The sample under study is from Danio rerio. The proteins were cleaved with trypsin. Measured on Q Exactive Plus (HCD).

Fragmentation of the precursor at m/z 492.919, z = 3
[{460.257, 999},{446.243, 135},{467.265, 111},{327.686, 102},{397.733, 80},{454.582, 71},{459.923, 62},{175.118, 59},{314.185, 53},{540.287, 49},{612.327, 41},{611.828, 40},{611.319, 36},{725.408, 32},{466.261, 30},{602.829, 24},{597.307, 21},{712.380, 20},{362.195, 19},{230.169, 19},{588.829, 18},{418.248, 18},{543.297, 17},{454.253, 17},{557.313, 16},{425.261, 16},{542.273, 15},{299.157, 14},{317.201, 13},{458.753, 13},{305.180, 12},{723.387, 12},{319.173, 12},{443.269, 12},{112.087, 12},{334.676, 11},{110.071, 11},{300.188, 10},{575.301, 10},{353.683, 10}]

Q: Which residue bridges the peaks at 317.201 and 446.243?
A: For a gap of 129.042, the match is glutamate (E), with residue mass 129.043.

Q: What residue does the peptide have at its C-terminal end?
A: R = arginine.

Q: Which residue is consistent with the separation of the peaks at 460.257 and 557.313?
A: The step is 97.056; proline (P) has residue mass 97.053 and matches it.

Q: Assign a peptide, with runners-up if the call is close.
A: [TMT6plex]-SEPIS[Phospho]PPRER (0.99)

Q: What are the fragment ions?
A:
mz,ion
112.087,imm. R-NH3
175.118,y1
230.169,cleaved tag
317.201,b1
319.173,y5-NH3^2+
327.686,y5^2+
362.195,y6-H3PO4^2+
418.248,a2
446.243,b2
460.257,y3
467.265,y8-H3PO4^2+
540.287,y4-NH3
543.297,b3
557.313,y4
602.829,b9-H3PO4^2+
723.387,y6-H3PO4

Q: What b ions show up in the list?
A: b1, b2 and b3.

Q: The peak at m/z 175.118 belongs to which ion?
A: The signal at m/z 175.118 corresponds to y1, namely the last residue (R), charge 1+.

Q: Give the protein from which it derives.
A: Myocyte enhancer factor 2aa isoform X1 (mef2aa, A0AB32T6Z3), residues 425 to 434.

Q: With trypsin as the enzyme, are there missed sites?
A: 1, C-terminal to R8.